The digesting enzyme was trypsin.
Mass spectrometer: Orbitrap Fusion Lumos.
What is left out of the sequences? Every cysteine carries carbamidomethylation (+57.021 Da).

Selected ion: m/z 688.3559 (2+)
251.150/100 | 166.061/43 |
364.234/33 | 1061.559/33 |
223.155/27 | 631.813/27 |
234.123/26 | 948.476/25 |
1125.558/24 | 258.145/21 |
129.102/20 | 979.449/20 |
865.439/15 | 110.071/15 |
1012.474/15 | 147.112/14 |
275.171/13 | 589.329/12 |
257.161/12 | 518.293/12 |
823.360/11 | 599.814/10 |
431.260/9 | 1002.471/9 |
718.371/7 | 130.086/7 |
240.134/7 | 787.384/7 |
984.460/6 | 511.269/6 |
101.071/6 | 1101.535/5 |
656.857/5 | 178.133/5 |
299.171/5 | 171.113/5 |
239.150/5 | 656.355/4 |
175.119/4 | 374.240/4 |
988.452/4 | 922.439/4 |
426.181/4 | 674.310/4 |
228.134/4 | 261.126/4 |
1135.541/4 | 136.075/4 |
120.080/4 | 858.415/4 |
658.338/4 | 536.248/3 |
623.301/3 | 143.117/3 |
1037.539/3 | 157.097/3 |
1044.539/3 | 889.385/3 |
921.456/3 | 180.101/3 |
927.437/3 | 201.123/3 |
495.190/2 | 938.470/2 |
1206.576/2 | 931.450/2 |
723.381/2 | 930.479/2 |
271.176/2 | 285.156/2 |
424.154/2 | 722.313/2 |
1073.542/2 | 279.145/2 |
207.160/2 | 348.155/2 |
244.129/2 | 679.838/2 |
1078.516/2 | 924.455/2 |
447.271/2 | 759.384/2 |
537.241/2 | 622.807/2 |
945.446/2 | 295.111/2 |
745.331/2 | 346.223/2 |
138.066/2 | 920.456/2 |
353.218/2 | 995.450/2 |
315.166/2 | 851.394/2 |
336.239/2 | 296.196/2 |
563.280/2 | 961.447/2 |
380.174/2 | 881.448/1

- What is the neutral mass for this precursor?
  The expression (m/z − 1.00728) × 2 evaluates to 1374.697 Da.

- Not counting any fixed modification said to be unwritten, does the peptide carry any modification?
  Yes (oxidation on M4).

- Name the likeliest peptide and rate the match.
  IHIM(ox)FEASGVQK (high)

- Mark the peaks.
  147.112  y1+
275.171  y2+
374.240  y3+
431.260  y4+
518.293  y5+
589.329  y6+
718.371  y7+
865.439  y8+
1012.474  y9+
1125.558  y10+
563.280  y10++
631.813  y11++
251.150  b2+
364.234  b3+
511.269  b4+
658.338  b5+
787.384  b6+
858.415  b7+
945.446  b8+
1002.471  b9+
1101.535  b10+
129.102  y1-H2O+
130.086  y1-NH3+
257.161  y2-H2O+
258.145  y2-NH3+
948.476  y9-CH4SO+
995.450  y9-NH3+
1061.559  y10-CH4SO+
599.814  y11-CH4SO++
622.807  y11-H2O++
623.301  y11-NH3++
346.223  b3-H2O+
447.271  b4-CH4SO+
723.381  b6-CH4SO+
881.448  b8-CH4SO+
927.437  b8-H2O+
938.470  b9-CH4SO+
984.460  b9-H2O+
1037.539  b10-CH4SO+
223.155  a2+
336.239  a3+
759.384  a6+
1073.542  a10+
656.355  precursor-CH4SO++
679.838  precursor-NH3++
157.097  internal GV
228.134  internal VQ
244.129  internal SGV
261.126  internal IM(ox)
285.156  internal GVQ
295.111  internal M(ox)F
315.166  internal ASGV
348.155  internal FEA
424.154  internal M(ox)FE
495.190  internal M(ox)FEA
537.241  internal IM(ox)FE
101.071  imm(Q)
110.071  imm(H)
120.080  imm(F)
656.857  precursor-CH4SO++ isotope

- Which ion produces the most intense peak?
  m/z 251.150 is identified as b2+, representing the first 2 residues (IH), charge 1+.

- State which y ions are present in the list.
  y1, y2, y3, y4, y5, y6, y7, y8, y9, y10 and y11.